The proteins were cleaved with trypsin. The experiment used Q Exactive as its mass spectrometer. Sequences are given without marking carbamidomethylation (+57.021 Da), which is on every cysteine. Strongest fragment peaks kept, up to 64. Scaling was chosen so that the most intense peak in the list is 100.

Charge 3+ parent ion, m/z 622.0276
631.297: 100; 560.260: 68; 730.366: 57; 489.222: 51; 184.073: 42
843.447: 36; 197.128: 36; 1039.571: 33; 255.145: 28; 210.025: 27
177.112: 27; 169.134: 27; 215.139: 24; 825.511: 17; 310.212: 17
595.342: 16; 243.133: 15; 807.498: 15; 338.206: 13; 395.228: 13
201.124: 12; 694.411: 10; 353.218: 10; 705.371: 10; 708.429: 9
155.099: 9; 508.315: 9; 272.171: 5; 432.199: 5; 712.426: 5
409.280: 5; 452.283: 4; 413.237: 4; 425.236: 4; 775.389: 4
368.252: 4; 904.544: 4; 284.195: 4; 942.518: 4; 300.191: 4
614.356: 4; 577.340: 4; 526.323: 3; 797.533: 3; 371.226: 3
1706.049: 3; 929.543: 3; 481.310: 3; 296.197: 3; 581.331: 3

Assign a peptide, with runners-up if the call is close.
ELLGLSLVPVLVAAGCPR (0.99)

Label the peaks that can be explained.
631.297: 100 [y6]; 560.260: 68 [y5]; 730.366: 57 [y7]; 489.222: 51 [y4]; 184.073: 42 [?]
843.447: 36 [y8]; 197.128: 36 [internal-VP]; 1039.571: 33 [y10]; 255.145: 28 [y2-NH3]; 210.025: 27 [?]
177.112: 27 [?]; 169.134: 27 [internal-VP-CO]; 215.139: 24 [a2]; 825.511: 17 [b8]; 310.212: 17 [internal-LVP]
595.342: 16 [b6-H2O]; 243.133: 15 [b2]; 807.498: 15 [b8-H2O]; 338.206: 13 [b3-H2O]; 395.228: 13 [b4-H2O]
201.124: 12 [internal-LS]; 694.411: 10 [?]; 353.218: 10 [?]; 705.371: 10 [?]; 708.429: 9 [b7-H2O]
155.099: 9 [?]; 508.315: 9 [b5-H2O]; 272.171: 5 [y2]; 432.199: 5 [y3]; 712.426: 5 [?]
409.280: 5 [internal-LVPV]; 452.283: 4 [?]; 413.237: 4 [b4]; 425.236: 4 [?]; 775.389: 4 [?]
368.252: 4 [?]; 904.544: 4 [b9-H2O]; 284.195: 4 [internal-LLG]; 942.518: 4 [y9]; 300.191: 4 [internal-SLV]
614.356: 4 [?]; 577.340: 4 [?]; 526.323: 3 [b5]; 797.533: 3 [?]; 371.226: 3 [internal-LGLS]
1706.049: 3 [?]; 929.543: 3 [?]; 481.310: 3 [?]; 296.197: 3 [internal-VPV]; 581.331: 3 [?]

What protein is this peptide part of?
Apolipoprotein F (APOF, B5X1J5), residues 130 to 147.